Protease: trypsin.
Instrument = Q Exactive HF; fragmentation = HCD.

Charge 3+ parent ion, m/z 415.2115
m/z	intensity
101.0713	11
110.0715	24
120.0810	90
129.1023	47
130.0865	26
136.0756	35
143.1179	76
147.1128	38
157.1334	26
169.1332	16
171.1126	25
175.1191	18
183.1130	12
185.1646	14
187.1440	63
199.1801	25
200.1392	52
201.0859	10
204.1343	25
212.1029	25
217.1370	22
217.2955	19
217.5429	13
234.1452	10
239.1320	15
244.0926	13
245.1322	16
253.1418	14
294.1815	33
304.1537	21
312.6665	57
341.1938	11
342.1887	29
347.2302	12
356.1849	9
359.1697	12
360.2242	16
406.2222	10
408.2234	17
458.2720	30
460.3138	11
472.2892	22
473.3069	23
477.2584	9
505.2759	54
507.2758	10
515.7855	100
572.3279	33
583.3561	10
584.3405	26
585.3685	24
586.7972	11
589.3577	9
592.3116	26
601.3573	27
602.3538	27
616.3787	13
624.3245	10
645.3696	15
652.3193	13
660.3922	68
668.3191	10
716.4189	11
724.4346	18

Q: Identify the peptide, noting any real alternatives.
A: ANRYFSPNFK
P(correct): 99%

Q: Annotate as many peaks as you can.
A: imm. F (120.0810); y1-H2O (129.1023); y1-NH3 (130.0865); imm. Y (136.0756); y1 (147.1128); y4^2 (253.1418); y2 (294.1815); b3 (342.1887); int PNF (359.1697); y3 (408.2234); y4 (505.2759); y9^2 (586.7972); y5 (592.3116); a5 (624.3245); b5 (652.3193)
Likely interfering peptide: AVAEILSK [z=2] - b2 (171.1126); y2 (234.1452); y3 (347.2302); y4 (460.3138); y5 (589.3577); y6 (660.3922)